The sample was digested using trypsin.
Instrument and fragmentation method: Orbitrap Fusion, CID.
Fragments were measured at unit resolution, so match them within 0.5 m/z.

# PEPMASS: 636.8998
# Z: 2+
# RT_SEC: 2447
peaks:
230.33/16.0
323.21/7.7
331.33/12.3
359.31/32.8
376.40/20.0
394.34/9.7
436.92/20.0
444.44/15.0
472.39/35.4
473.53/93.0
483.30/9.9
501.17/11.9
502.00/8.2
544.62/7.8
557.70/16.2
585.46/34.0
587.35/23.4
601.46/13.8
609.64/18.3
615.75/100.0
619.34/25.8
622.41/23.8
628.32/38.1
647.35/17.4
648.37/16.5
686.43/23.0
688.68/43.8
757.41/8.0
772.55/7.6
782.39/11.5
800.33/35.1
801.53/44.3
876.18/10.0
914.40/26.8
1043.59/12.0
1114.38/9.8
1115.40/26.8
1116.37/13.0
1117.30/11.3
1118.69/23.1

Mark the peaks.
376.40: y1 +K[+229.1629], 473.53: y2 +P, 587.35: y3 +N, 688.68: y4 +T, 801.53: y5 +L, 359.31: b1 +[+229.1629]-E, 472.39: b2 +I, 585.46: b3 +L, 686.43: b4 +T, 800.33: b5 +N, 782.39: b5-H2O, 331.33: a1, 444.44: a2, 772.55: a5, 628.32: p-H2O^2

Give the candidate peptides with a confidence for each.
[+229.1629]-EILTNPK[+229.1629] (99%)

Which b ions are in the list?
b1, b2, b3, b4 and b5.